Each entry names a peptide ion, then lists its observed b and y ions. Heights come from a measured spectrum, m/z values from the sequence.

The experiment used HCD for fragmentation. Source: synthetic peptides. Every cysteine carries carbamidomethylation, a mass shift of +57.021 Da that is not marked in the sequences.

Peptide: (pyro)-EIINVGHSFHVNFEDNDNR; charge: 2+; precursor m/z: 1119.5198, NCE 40
175.119 320 y1
289.162 999 y2
338.207 290 b3
404.189 40 y3
452.250 190 b4
518.232 549 y4
551.319 170 b5
633.259 130 y5
745.399 120 b7
762.301 60 y6
832.431 90 b8
909.370 110 y7
1023.413 270 y8
1116.558 70 b10
1122.481 200 y9
1259.540 190 y10
1406.608 140 y11
1493.640 150 y12
1687.721 70 y14

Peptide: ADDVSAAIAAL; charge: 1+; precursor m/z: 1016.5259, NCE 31
187.071 30 b2
203.139 60 y2
274.176 40 y3
302.098 390 b3
401.167 230 b4
488.199 170 b5
559.236 559 b6
630.273 999 b7
743.357 270 b8
814.394 130 b9
885.431 30 b10

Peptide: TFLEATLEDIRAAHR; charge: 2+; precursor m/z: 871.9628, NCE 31
175.119 999 y1
249.123 330 b2
312.178 60 y2
383.215 50 y3
419.736 70 y7^2
454.252 150 y4
491.250 150 b4
562.287 90 b5
591.323 70 y10^2
626.841 430 y11^2
663.335 100 b6
691.363 70 y12^2
723.437 549 y6
747.905 180 y13^2
838.464 130 y7
1020.488 150 b9
1289.674 70 b11
1431.748 70 b13
1568.807 440 b14

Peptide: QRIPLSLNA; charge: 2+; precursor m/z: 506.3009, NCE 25
204.098 599 y2
248.156 20 b4^2
285.167 70 b2
304.698 30 b5^2
317.182 90 y3
348.214 140 b6^2
398.251 250 b3
404.214 50 y4
404.756 200 b7^2
461.777 230 b8^2
608.388 380 b5
614.351 120 y6
695.420 629 b6
727.435 30 y7
808.504 999 b7
922.547 30 b8

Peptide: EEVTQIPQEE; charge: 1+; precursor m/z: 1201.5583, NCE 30
259.092 40 b2
358.161 100 b3
405.162 80 y3
459.209 90 b4
502.214 999 y4
587.267 140 b5
615.298 110 y5
700.351 150 b6

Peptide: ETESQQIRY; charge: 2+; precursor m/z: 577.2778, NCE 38
182.081 80 y1
231.098 210 b2
338.182 989 y2
360.140 20 b3
451.266 549 y3
579.325 789 y4
707.383 410 y5
794.416 999 y6
923.458 490 y7
1024.506 50 y8

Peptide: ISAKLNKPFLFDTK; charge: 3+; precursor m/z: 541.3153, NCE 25
147.113 40 y1
201.123 60 b2
248.160 819 y2
378.242 20 b7^2
400.255 30 b4
426.769 20 b8^2
434.234 190 y7^2
500.303 20 b9^2
510.256 30 y4
513.340 30 b5
556.845 20 b10^2
611.845 60 y10^2
623.340 40 y5
627.382 30 b6
675.893 60 y11^2
687.893 999 b12^2
711.411 130 y12^2
738.417 30 b13^2
754.927 230 y13^2
770.408 30 y6
867.461 80 y7

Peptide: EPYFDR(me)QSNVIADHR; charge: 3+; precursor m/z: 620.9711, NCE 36
175.119 160 y1
249.625 20 y4^2
306.167 20 y5^2
312.178 999 y2
427.205 50 y3
498.242 250 y4
605.326 40 y10^2
611.326 270 y5
662.839 50 y11^2
710.394 60 y6
736.374 90 y12^2
817.905 100 y13^2
824.437 40 y7
911.469 30 y8